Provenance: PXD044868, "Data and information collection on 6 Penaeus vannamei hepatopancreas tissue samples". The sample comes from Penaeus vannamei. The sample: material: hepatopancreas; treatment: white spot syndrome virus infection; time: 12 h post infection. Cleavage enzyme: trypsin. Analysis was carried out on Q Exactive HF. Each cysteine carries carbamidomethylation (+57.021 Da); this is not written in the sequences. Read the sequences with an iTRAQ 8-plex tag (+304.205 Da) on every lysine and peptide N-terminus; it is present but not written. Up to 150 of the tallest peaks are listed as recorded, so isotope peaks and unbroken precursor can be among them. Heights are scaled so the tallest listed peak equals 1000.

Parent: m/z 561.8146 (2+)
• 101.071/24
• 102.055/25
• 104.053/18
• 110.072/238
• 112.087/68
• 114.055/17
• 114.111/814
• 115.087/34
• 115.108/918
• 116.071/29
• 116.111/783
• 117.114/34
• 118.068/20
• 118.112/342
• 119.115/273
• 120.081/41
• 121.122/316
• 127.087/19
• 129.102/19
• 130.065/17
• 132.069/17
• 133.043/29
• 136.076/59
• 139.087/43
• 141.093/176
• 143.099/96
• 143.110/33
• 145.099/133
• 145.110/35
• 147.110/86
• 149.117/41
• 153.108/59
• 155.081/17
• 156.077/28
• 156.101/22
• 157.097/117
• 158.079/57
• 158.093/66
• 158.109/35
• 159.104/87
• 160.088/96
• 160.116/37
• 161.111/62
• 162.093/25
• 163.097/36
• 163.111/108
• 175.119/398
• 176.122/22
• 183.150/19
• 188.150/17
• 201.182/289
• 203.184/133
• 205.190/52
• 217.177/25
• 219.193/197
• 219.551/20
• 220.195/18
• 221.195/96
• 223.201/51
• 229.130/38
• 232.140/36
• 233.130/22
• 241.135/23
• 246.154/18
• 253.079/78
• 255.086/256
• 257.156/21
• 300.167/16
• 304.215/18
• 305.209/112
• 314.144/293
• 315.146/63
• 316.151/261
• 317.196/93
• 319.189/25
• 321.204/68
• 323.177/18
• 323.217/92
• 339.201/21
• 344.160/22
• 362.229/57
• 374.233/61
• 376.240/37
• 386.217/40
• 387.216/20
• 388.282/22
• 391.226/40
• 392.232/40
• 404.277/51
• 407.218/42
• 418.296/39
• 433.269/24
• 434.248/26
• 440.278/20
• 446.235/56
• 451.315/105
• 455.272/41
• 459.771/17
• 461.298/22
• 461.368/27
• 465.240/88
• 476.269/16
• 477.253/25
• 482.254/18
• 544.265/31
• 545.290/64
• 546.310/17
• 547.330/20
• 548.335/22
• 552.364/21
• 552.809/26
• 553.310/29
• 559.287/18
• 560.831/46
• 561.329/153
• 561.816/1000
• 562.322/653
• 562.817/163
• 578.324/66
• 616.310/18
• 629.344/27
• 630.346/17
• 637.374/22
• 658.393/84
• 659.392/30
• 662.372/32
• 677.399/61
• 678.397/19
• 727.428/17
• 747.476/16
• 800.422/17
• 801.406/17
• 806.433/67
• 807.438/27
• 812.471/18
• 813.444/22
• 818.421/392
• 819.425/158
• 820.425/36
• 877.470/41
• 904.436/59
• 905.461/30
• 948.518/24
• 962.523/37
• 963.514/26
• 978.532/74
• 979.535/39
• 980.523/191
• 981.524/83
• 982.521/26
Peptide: CLVEAAR (almost certain, 98%)
Mods: only the fixed ones
Elemental formula: C40[13C]7H83N14[15N]O14S
Error: -2.1 ppm
Bond coverage: 6 of 6
Species: Penaeus vannamei
Residues whose order the peaks leave open: none
Peak annotations:
| m/z | ion |
|---|---|
| 175.119 | y1 |
| 246.154 | y2 |
| 317.196 | y3 |
| 446.235 | y4 |
| 658.393 | y6 |
| 465.240 | b1 |
| 578.324 | b2 |
| 677.399 | b3 |
| 806.433 | b4 |
| 877.470 | b5 |
| 948.518 | b6 |
| 158.093 | y1-NH3 |
| 229.130 | y2-NH3 |
| 300.167 | y3-NH3 |
| 552.809 | p-H2O++ |
| 553.310 | p-NH3++ |
| 561.816 | p++ |
| 102.055 | immonium E |
| 112.087 | immonium R-NH3 |
| 133.043 | immonium C(cam) |
| 114.111 | tag reporter |
| 115.108 | tag reporter |
| 116.111 | tag reporter |
| 117.114 | tag reporter |
| 118.112 | tag reporter |
| 119.115 | tag reporter |
| 121.122 | tag reporter |
| 176.122 | y1 iso1 |
| 562.322 | p++ iso1 |
| 659.392 | y6 iso1 |
| 678.397 | b3 iso1 |
| 807.438 | b4 iso1 |